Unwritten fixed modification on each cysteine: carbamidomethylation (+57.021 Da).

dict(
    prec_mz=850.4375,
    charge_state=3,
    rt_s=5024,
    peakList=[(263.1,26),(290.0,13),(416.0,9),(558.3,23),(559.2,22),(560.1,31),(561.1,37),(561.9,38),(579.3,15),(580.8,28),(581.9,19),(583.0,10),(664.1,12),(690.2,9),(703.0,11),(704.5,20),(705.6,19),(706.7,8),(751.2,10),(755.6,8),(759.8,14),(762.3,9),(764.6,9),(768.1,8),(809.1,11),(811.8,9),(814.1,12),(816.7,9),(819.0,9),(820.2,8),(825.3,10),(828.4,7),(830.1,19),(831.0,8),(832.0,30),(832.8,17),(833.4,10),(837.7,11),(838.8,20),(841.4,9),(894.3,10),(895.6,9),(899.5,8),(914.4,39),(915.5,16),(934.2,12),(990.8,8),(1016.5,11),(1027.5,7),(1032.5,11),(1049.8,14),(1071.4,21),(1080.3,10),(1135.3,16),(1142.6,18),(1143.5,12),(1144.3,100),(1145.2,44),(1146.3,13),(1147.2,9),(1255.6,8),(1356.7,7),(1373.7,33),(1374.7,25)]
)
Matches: {"LMTSELSGNVIDICPVGALTSKPF": 0.90}
Monoisotopic mass: 2548.2917 Da
Mass error: -0.4 ppm
Intensity explained: 30%
Bonds covered: 9 of 23
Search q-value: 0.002
Neutral mass: 2548.291 Da
Cleavage: one end was not made by the enzyme
Matched peaks:
263.1,y2
579.3,y5
1016.5,y10
703.0,y13++
759.8,y14++
809.1,y15++
762.3,b7
1032.5,b10
1373.7,b13
1080.3,b21++
1144.3,b22++
1356.7,b13-NH3
1027.5,b20-H2O++
1135.3,b22-H2O++
894.3,y17++ or b17++
1374.7,b13 iso1

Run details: Only two runs are present: one labelled as a control and one labelled 'PDSSalt', probably a salt treatment or a different sample type. Peptides were produced with trypsin as the protease. Fragmentation was carried out by CID. Fragment masses are of low resolution, good to about 0.5 m/z.